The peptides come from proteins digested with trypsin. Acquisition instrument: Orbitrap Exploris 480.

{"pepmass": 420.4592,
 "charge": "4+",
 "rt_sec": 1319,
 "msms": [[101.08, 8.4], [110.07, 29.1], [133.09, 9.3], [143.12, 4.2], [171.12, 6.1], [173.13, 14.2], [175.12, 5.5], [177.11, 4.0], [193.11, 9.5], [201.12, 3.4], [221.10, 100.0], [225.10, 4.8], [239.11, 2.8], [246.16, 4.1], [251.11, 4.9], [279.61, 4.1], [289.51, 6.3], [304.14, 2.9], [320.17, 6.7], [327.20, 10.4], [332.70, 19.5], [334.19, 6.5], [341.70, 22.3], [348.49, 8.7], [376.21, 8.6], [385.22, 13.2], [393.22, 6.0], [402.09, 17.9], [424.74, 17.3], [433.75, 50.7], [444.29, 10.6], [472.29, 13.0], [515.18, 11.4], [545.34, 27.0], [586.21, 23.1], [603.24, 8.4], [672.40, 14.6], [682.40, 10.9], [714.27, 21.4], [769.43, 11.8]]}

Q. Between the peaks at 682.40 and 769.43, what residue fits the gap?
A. The match is serine (S): gap 87.03, residue mass 87.03.

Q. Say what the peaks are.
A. 175.12 = y1, 246.16 = y2, 444.29 = y4, 545.34 = y5, 682.40 = y6, 341.70 = y6 2+, 769.43 = y7, 385.22 = y7 2+, 433.75 = y8 2+, 402.09 = b3, 515.18 = b4, 586.21 = b5, 714.27 = b6, 332.70 = y6-H2O 2+, 376.21 = y7-H2O 2+, 424.74 = y8-H2O 2+, 201.12 = internal TV, 221.10 = internal HT-H2O, 225.10 = internal SH, 239.11 = internal HT, 110.07 = imm. H

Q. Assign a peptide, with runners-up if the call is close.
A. DC(mmts)HLAQVPSHTVVAR
Match confidence: 99%

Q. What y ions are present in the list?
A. y1, y2, y4, y5, y6, y7 and y8.